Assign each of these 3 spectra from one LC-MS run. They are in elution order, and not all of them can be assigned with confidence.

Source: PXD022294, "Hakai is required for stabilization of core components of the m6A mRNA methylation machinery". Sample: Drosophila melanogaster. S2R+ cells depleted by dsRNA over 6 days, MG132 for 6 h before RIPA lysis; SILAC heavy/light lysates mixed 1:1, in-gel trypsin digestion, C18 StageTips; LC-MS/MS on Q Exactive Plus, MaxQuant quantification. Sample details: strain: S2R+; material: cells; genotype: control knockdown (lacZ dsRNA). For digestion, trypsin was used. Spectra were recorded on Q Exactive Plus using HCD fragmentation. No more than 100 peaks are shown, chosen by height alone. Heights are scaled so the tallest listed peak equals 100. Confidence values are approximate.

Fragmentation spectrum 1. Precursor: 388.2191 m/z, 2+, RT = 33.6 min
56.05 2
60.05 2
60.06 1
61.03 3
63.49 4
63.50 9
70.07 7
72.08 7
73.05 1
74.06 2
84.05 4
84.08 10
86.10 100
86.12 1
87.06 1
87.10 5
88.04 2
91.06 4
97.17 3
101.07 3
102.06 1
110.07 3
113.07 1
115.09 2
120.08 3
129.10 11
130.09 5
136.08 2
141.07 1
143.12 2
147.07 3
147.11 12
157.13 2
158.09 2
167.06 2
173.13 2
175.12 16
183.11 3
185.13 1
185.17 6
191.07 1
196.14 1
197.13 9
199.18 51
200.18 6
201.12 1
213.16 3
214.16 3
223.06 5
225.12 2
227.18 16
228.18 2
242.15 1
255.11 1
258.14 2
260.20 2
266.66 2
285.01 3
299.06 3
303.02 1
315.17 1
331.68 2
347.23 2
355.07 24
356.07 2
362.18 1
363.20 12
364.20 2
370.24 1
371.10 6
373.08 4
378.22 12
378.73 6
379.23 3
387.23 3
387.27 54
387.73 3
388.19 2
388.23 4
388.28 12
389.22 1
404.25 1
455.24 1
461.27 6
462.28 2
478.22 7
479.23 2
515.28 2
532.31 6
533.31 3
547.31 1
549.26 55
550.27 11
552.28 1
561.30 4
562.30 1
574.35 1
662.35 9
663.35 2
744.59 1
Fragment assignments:
m/z 175.12: y1 +R
m/z 363.20: y3 +ST
m/z 478.22: y4 +D
m/z 549.26: y5 +A
m/z 662.35: y6 +L
m/z 331.68: y6 2+
m/z 227.18: b2 +LL
m/z 158.09: y1-NH3
m/z 199.18: a2
m/z 157.13: internal-LA-CO
m/z 185.13: internal-LA
m/z 60.05: immonium S
m/z 74.06: immonium T
m/z 86.10: immonium L/I
m/z 88.04: immonium D
m/z 87.10: immonium L/I 13C
m/z 200.18: a2 13C
m/z 228.18: b2 13C
m/z 364.20: y3 13C
m/z 479.23: y4 13C
m/z 550.27: y5 13C
m/z 663.35: y6 13C
Possible identities:
- LLADSTR: 70%
- other: 30%

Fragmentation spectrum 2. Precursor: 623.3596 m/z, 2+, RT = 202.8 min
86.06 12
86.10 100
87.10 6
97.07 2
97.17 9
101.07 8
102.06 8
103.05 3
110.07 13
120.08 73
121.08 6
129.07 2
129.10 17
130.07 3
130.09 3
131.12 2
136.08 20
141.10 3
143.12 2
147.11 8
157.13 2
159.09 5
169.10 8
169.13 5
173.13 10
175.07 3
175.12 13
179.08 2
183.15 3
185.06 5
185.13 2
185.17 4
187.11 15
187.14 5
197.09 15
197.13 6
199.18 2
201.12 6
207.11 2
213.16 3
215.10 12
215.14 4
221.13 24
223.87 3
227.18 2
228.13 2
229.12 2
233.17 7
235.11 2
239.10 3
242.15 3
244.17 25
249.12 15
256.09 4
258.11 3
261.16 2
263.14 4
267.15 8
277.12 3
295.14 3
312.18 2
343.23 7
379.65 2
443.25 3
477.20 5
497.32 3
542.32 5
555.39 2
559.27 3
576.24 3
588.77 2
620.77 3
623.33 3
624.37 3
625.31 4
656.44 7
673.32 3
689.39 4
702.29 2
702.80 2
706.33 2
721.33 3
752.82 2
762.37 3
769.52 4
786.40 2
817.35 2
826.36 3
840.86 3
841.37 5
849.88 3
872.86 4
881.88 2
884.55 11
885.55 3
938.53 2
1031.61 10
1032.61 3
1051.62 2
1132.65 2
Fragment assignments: no assignments
Possible identities: unidentified

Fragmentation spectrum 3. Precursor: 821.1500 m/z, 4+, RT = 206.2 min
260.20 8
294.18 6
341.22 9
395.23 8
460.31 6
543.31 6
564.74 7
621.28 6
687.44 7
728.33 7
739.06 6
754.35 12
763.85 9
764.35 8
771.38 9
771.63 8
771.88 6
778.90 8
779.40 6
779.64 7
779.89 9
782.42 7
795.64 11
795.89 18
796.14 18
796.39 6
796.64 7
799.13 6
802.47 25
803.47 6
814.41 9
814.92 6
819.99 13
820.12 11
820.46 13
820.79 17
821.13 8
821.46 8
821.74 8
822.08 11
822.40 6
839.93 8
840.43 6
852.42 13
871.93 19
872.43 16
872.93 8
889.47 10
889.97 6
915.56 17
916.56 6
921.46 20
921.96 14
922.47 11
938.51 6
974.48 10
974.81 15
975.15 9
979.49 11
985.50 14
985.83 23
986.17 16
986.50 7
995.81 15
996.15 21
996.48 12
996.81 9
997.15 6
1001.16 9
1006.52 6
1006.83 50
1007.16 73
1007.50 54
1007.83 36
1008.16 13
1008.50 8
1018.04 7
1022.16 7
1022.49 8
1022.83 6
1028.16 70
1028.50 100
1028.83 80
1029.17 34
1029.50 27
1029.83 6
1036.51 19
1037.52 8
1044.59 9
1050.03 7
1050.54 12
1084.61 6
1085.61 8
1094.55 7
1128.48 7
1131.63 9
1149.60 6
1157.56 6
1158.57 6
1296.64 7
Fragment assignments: no assignments
Possible identities: no peptide assigned